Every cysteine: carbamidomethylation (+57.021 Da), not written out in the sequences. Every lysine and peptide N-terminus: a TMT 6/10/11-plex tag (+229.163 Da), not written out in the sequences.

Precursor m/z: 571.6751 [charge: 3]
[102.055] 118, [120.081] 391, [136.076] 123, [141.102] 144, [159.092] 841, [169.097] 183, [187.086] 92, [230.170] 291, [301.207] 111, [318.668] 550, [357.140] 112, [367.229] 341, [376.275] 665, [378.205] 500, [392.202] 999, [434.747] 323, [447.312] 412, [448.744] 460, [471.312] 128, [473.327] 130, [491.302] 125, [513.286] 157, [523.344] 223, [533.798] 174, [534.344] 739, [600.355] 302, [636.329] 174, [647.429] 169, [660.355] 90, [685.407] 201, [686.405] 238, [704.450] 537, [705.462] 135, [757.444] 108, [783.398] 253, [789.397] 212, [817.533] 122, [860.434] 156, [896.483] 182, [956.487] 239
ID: HPGDFLLGLSAK
Reliability: 99%
Modifications: only the fixed ones | Chemical formula: C74[13C]8H131N17[15N]2O20 | Calculated mass: 1712.0027 Da | Error: +0.5 ppm | Matched intensity: 56% | Bond coverage: 9 of 11
Labelled peaks: imm. F (120.081), cleaved tag (230.170), b4^2 (318.668), b1 (367.229), y1 (376.275), b5^2 (392.202), y2 (447.312), b6^2 (448.744), b8^2 (533.798), y3 (534.344), b4 (636.329), y4 (647.429), y5 (704.450), b5 (783.398), y6 (817.533), b6 (896.483)

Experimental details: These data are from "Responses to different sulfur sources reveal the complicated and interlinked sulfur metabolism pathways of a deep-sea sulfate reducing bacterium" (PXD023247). The sample originates from Oceanidesulfovibrio marinus. The sample: run type: fraction series; strain: CS1; material: cells. The proteins were cleaved with trypsin. Instrument: Q Exactive Plus; fragmentation: HCD.